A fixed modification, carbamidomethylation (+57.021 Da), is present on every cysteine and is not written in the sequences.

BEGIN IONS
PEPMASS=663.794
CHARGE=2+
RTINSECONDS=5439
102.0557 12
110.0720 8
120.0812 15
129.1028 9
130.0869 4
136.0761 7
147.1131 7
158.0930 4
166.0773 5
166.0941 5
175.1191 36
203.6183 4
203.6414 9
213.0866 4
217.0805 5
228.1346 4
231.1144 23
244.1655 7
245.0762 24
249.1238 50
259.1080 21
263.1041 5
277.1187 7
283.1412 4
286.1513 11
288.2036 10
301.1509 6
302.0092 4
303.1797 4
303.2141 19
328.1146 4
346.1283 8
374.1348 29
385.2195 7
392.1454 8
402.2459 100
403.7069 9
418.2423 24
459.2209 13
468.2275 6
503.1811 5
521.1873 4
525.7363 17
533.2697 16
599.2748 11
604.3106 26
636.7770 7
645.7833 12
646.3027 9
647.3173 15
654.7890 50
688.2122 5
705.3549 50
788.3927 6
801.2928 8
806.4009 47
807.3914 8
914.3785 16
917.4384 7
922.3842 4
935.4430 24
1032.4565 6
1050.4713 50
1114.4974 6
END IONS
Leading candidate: EFDETTADDRK
P(correct): 99%
Modifications: none
Explained intensity: 61%
Backbone bonds with an ion: 10 of 10
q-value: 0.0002
Organism: Homo sapiens
Measured neutral mass: 1325.573 Da
Order not shown by the fragments: none
Annotated peaks: 147.1131 = y1 +K | 303.2141 = y2 +R | 418.2423 = y3 +D | 533.2697 = y4 +D | 604.3106 = y5 +A | 705.3549 = y6 +T | 806.4009 = y7 +T | 403.7069 = y7 2+ | 935.4430 = y8 +E | 468.2275 = y8 2+ | 1050.4713 = y9 +D | 525.7363 = y9 2+ | 599.2748 = y10 2+ +F | 277.1187 = b2 +EF | 392.1454 = b3 +D | 521.1873 = b4 +E | 129.1028 = y1-H2O | 130.0869 = y1-NH3 | 788.3927 = y7-H2O | 917.4384 = y8-H2O | 459.2209 = y8-H2O 2+ | 1032.4565 = y9-H2O | 259.1080 = b2-H2O | 374.1348 = b3-H2O | 503.1811 = b4-H2O | 102.0557 = a1 | 249.1238 = a2 | 654.7890 = p-H2O 2+ | 217.0805 = int. DE-CO | 245.0762 = int. DE | 263.1041 = int. FD | 120.0812 = imm. F

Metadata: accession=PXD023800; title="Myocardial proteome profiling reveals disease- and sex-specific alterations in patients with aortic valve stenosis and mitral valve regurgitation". This sample is of Homo sapiens origin. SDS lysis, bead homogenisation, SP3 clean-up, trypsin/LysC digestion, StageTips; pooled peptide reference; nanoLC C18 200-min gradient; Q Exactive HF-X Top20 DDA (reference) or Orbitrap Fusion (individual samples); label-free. Recorded for this sample: run type: pooled QC; method: Q Exactive HF-X, label-free data-dependent acquisition, unfractionated. Protein cleavage by trypsin. Note that fragmentation was by HCD.